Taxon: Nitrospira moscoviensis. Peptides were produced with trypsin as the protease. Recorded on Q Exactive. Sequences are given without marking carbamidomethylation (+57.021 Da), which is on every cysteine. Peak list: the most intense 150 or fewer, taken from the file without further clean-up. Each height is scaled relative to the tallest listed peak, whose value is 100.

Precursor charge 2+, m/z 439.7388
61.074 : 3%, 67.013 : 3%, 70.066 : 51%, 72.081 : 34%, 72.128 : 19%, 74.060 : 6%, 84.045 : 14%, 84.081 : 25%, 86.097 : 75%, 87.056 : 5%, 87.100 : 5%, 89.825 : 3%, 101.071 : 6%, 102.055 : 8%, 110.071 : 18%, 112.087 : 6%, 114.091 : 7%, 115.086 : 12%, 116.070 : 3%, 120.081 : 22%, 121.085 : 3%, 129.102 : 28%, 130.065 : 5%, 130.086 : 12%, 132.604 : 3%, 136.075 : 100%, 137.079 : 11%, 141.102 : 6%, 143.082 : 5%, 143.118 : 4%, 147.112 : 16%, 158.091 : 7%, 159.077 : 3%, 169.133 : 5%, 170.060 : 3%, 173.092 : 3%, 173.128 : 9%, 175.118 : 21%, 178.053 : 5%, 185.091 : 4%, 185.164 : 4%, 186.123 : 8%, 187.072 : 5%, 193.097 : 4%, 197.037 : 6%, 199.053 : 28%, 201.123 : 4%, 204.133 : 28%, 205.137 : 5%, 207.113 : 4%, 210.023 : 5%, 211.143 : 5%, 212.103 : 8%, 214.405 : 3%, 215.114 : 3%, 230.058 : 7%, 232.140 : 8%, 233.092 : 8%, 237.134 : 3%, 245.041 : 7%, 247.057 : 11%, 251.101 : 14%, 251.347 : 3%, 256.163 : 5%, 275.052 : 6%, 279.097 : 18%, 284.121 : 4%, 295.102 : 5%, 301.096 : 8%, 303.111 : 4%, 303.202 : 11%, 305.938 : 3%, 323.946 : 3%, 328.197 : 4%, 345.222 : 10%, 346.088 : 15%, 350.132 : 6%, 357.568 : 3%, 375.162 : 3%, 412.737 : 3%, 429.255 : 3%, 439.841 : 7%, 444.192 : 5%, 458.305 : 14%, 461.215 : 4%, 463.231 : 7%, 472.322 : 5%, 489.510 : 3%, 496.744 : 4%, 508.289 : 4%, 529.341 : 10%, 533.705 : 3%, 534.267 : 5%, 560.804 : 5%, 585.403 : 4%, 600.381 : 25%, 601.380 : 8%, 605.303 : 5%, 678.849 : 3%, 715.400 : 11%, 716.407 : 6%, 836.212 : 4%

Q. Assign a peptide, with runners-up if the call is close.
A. YDAALLGR, 0.99

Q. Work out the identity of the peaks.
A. 136.075 = Imm-Y, 86.097 = Imm-L/I, 600.381 = y6, 175.118 = y1, 279.097 = b2, 251.101 = a2, 458.305 = y4, 715.400 = y7, 137.079 = Imm-Y isotope, 529.341 = y5, 345.222 = y3, 601.380 = y6 isotope, 232.140 = y2, 158.091 = y1-NH3, 716.407 = y7 isotope, 112.087 = Imm-R-NH3, 350.132 = b3, 87.100 = Imm-L/I isotope, 256.163 = internal-AAL, 328.197 = y3-NH3, 215.114 = y2-NH3

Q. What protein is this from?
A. Putative Proline iminopeptidase (NITMOv2_3217, A0A0K2GFI6), residues 187 to 194.

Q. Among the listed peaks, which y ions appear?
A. y1, y2, y3, y4, y5, y6 and y7.